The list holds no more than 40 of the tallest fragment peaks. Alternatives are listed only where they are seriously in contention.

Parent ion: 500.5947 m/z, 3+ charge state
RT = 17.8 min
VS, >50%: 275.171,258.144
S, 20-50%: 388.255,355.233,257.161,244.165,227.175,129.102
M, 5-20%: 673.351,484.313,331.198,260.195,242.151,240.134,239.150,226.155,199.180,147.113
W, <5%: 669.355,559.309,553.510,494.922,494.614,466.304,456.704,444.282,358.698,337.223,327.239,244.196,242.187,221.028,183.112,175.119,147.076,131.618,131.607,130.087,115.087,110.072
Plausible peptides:
* KKEEPSQNDISPK (very strong)
Elemental formula: C63H106N18O24 | Calculated monoisotopic mass: 1498.7627 Da | Explained intensity: 33% | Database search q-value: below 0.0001 | Order taken from the database: P5-Q7
Assigned peaks: b2^2+ 129.102 | y1-NH3 130.087 | y1 147.113 | y2-H2O 226.155 | y2 244.165 | b4^2+ 258.144 | y3 331.198 | y4 444.282 | precursor-NH3^3+ 494.922 | y5 559.309 | y6 673.351

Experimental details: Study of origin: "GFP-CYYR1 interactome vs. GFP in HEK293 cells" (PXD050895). The sample derives from Homo sapiens. Sample details: strain: HEK293; material: cell lysate; extract: GFP-Trap affinity pull-down. Protease for the digest: trypsin. Instrument: Q Exactive HF-X (fragmentation by HCD).